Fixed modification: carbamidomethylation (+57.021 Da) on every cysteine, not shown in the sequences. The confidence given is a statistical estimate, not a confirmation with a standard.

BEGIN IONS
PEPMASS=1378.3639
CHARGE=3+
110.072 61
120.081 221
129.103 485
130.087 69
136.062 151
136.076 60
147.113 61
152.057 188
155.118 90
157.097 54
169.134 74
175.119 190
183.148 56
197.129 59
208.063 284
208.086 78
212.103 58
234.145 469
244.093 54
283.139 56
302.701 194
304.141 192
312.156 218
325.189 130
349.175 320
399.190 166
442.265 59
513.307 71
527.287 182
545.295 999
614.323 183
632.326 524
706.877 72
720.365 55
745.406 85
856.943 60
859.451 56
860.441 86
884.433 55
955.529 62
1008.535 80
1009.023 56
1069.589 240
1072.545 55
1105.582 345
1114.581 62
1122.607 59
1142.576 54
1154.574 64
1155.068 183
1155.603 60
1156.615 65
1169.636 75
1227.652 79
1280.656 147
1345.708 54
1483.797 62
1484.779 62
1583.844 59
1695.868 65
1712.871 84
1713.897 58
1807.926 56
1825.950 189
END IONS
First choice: KLEAATNNLTLNEAQTLPPS[Phospho]PHETGVVASPINISPVDSK
P(correct): 40%
Not ruled out: KLEAATNNLTLNEAQTLPPSPHET[Phospho]GVVASPINISPVDSK - 30%; KLEAATNNLTLNEAQTLPPSPHETGVVAS[Phospho]PINISPVDSK - 25%
Neutral mass: 4132.070 Da
Labelled peaks for the leading candidate:
y1: 147.11
y2: 234.15
y3: 349.18
y5: 545.30
y6: 632.33
y7: 745.41
y8: 859.45
y10: 1069.59
y11: 1156.62
y12: 1227.65
y12++: 614.32
y16: 1583.84
y22++: 1154.57
b4: 442.27
b5: 513.31
b9: 955.53
b11: 1169.64
b13++: 706.88
b14: 1483.80
b16: 1712.87
b16++: 856.94
b17: 1825.95
b21++: 1142.58
y1-H2O: 129.10
y1-NH3: 130.09
y5-H2O: 527.29
y20-H3PO4++: 1008.54
y22-H3PO4++: 1105.58
b16-NH3: 1695.87
b17-H2O: 1807.93
parent-H3PO4+++: 1345.71
int. GV: 157.10
int. PV-CO: 169.13
int. PV: 197.13
int. NE: 244.09
int. PVD: 312.16
int. PIN: 325.19
int. SPVD: 399.19
imm H: 110.07
y20-H3PO4++ iso1: 1009.02
b14 iso1: 1484.78
b16 iso1: 1713.90

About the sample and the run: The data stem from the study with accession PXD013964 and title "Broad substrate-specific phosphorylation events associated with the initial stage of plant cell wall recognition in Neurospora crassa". organism=Neurospora crassa. Experimental condition: strain: FGSC 2489; genotype: wild type; medium: Vogel's salts, pre-grown on 2% sucrose; treatment: D-galacturonic acid + L-rhamnose; dose: 1 mM each; time: 2 minute; extract: IMAC phosphopeptide enrichment. The peptides were measured on Q Exactive.